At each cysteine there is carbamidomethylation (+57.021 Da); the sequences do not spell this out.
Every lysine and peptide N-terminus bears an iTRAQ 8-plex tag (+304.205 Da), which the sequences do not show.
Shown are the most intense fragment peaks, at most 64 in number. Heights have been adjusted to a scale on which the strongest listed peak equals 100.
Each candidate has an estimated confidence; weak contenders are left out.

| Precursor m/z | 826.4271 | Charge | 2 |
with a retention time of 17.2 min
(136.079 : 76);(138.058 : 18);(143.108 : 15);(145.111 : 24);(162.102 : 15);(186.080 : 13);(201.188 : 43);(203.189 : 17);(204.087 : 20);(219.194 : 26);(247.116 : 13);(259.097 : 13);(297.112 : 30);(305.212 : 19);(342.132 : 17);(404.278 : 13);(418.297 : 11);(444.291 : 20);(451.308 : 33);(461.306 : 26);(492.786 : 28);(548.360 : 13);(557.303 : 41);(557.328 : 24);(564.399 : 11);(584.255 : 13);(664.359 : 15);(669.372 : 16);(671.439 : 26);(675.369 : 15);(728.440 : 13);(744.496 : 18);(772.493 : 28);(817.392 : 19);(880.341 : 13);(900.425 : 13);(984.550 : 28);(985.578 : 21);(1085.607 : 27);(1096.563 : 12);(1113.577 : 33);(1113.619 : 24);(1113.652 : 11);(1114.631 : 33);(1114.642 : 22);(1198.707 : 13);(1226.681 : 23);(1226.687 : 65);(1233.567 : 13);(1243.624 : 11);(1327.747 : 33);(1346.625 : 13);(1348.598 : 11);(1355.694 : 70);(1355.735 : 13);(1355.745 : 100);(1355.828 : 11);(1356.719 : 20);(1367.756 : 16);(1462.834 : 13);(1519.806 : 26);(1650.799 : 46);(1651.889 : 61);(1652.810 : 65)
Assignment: RPITPDELEYD (very high, 99%)
Modified residues: only the fixed ones | Calculated monoisotopic mass: 1650.8408 Da | Precursor error: -0.7 ppm | Explained intensity: 37% | Protein: N-acetyltransferase domain-containing protein (Ahy_A06g026486, A0A444YGW7) | Protein positions: 164-174 | Species: Arachis hypogaea | Measured neutral mass: 1650.840 Da | Stretches of unproven order: P2-I3, P5-D6, Y10-D11
Ions assigned: 136.079 (imm(Y)), 297.112 (y2), 461.306 (b1), 492.786 (b6^2), 557.303 (b7^2), 669.372 (b9-18^2), 671.439 (b3), 744.496 (a4), 772.493 (b4), 880.341 (y7), 984.550 (b6), 1085.607 (a7), 1096.563 (b7-17), 1113.619 (b7), 1114.631 (b7 M+1), 1226.687 (b8), 1355.745 (b9)

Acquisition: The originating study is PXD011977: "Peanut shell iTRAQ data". The sample material stems from Arachis hypogaea. Recorded for this sample: run type: fraction series; material: shell; extract: high-pH reversed-phase peptide fraction; itraq channels: mixed treatment conditions. The proteins underwent trypsin digestion. Instrument = TripleTOF 5600.